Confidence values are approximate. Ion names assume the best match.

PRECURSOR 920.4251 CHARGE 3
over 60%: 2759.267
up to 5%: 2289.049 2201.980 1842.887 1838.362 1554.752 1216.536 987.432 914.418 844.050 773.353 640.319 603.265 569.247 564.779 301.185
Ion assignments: 301.185 y3 +GPK, 603.265 y11++, 987.432 y17++, 2201.980 y19 +VE, 564.779 b9++, 914.418 precursor-H2O+++
Hits:
- GLYHSVEWRPAEEPSSYPDEEGPK (probable)
Mods: none; Molecular formula: C123H175N31O42; Theoretical neutral mass: 2758.2511 Da; Precursor error: +0.9 ppm; Intensity explained: 8%; Cleavages seen: 5 of 23; Protein's organism: Mus musculus; Neutral mass: 2758.253 Da

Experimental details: The specimen is from Mus musculus. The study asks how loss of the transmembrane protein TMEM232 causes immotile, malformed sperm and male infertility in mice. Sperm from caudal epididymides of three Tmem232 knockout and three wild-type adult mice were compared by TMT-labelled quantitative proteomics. Conditions of this sample: material: sperm from caudal epididymis; time: 8 weeks old; multiplexed genotypes: Tmem232 knockout and wild type. Cleaved with trypsin. Run on timsTOF Pro. These are deconvoluted peaks, so an ion of higher charge, the precursor included, can appear at its 1+ m/z.